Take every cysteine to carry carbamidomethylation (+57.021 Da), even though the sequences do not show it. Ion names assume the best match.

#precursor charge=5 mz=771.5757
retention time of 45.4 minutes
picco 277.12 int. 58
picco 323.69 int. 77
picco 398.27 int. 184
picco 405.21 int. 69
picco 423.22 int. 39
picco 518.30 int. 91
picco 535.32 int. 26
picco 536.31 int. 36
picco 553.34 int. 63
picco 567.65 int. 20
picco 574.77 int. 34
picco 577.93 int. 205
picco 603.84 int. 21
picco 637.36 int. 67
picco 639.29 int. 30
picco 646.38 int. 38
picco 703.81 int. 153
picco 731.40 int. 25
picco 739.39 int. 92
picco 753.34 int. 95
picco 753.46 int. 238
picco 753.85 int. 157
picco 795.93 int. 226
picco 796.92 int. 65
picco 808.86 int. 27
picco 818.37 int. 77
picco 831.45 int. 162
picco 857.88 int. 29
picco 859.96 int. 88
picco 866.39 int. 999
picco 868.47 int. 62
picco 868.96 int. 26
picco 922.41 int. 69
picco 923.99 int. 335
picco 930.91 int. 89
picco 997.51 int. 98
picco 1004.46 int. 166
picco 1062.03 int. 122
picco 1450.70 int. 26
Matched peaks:
277.12: internal FE
323.69: y5^2
398.27: b4
574.77: y9^2
577.93: y14^3
603.84: b11^2
639.29: y10^2
646.38: y5
703.81: y11^2
731.40: b14^2
739.39: b7
753.34: y12^2
753.85: y12^2 13C
795.93: b15^2
808.86: y13-H2O^2
831.45: b16^2
857.88: y14-NH3^2
859.96: b17^2
866.39: y14^2
922.41: y15-NH3^2
923.99: b18^2
930.91: y15^2
997.51: b19^2
1004.46: y16^2
1062.03: b20^2
Possible sequences:
1. KGIVPEDPTLRPASEAGQFEPEVEEEEEDFRAPR	0.90
Chemical formula: C167H257N45O60 | Theoretical neutral mass: 3852.8442 Da | Precursor error: -0.6 ppm | Bond coverage: 15 of 33 | Order not shown by the fragments: K1-V4, P5-D7, P8-R11, P12-S14, P21-E22, E26-D29, F30-R34

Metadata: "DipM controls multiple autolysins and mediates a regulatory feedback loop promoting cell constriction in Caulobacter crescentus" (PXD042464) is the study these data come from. The sample derives from Caulobacter vibrioides. Peptides were produced with trypsin as the protease. Recorded with HCD fragmentation (instrument: Q Exactive Plus).